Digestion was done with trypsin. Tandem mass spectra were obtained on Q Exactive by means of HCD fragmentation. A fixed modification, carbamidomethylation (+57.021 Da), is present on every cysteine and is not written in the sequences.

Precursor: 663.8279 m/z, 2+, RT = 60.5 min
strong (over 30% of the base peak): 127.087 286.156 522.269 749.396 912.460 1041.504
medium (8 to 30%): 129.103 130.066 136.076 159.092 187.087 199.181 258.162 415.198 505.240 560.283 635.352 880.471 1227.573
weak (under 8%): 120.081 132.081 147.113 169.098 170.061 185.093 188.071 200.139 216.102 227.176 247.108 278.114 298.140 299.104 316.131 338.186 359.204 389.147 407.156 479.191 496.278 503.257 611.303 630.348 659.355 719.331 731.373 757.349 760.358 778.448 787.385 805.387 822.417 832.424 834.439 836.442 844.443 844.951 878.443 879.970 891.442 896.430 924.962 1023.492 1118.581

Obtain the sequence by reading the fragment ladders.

The 2+ precursor ion, m/z 663.8279, has neutral mass 1325.641 Da.

The y-ion series, read from the C-terminus, with a start of 19.018 (water plus a proton):
y2 338.186: +319.168 = possibly R + Y (order not shown)
y4 522.269: +184.083 = possibly P + S (order not shown)
y5 635.352: +113.083 = L/I
y6 749.396: +114.044 = N
y7 912.460: +163.064 = Y
y8 1041.504: +129.044 = E
y9 1227.573: +186.069 = W
From the last y ion up to MH+: 99.08 = V

Reading from the N-terminal end, the b series starts at a proton (1.007):
b2 286.156: +285.149 = possibly E + R, or V + W (order not shown)
b3 415.198: +129.042 = E
b(n) 805.387: +390.189 = a stretch of undetermined residues

Combined: VWEYNL[gap 184.083][gap 319.168]. These steps give only the mass of each gap. Mass does not tell L from I, so L stands for either.

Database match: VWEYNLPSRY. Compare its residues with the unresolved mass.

Gap 184.083 -> PS (184.085)
Gap 319.168 -> RY (319.164)
The peptide's calculated mass is 1325.640 Da.

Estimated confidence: 0.99
Ion assignments: y2 338.19, y4 522.27, y5 635.35, y6 749.40, y7 912.46, y8 1041.50, y9 1227.57, b2 286.16, b3 415.20, b6 805.39, y4-NH3 505.24, y8-H2O 1023.49, b6-H2O 787.39, a2 258.16, internal-PS 185.09, internal-YN 278.11, internal-WE 316.13, internal-EYN-H2O 389.15, internal-EYN 407.16, internal-WEY 479.19, imm Y 136.08, imm W 159.09